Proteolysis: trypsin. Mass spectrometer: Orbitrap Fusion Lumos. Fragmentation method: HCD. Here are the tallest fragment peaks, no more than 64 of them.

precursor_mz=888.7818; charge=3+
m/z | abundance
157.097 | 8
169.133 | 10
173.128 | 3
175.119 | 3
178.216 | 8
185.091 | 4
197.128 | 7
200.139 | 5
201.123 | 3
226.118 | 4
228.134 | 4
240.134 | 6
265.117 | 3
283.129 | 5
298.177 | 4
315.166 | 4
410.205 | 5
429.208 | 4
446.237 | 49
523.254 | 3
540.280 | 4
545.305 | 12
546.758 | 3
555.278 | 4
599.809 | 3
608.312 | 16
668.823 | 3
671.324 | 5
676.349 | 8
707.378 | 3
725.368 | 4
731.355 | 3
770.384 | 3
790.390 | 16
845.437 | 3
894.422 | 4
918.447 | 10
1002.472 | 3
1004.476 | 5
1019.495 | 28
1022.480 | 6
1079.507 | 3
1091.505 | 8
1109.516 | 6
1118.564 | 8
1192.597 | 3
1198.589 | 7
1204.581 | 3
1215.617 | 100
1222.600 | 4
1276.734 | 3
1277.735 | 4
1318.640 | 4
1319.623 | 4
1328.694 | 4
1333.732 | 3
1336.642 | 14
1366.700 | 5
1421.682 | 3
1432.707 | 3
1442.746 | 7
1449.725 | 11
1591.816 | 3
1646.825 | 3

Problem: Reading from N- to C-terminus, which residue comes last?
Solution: Arginine, symbol R.

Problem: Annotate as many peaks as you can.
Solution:
PV-CO internal: 169.133
LS-CO internal: 173.128
y1: 175.119
PV internal: 197.128
IN-CO internal: 200.139
LS internal: 201.123
IN internal: 228.134
b2-H2O: 240.134
PVT internal: 298.177
SIN internal: 315.166
y4-NH3: 429.208
y4: 446.237
PVTQN internal: 540.280
y5: 545.305
b5-H2O: 555.278
y11(2+): 608.312
b12(2+): 668.823
PVTQNM internal: 671.324
y6: 676.349
b13(2+): 725.368
b7: 731.355
y7: 790.390
b8: 894.422
y8: 918.447
y9-NH3: 1002.472
b9-H2O: 1004.476
y9: 1019.495
b9: 1022.480
b10-H2O: 1091.505
b10: 1109.516
y10: 1118.564
y11-NH3: 1198.589
b11-H2O: 1204.581
y11: 1215.617
b11: 1222.600
b12-H2O: 1318.640
b12-NH3: 1319.623
y12: 1328.694
b12: 1336.642
b13-NH3: 1432.707
y13: 1442.746
b13: 1449.725

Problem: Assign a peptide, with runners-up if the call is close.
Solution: {"EKLSDASYQSINIPVTQNMVPSSR": "firm, 99%"}
Likely also present: SPPQPQKVTSLLGC[Carbamidomethyl]TY, 2+, precursor 888.45. Ions: b2 185.091, y2 283.129, b4 410.205, b12 1276.734, y12 1366.700, y14 1591.816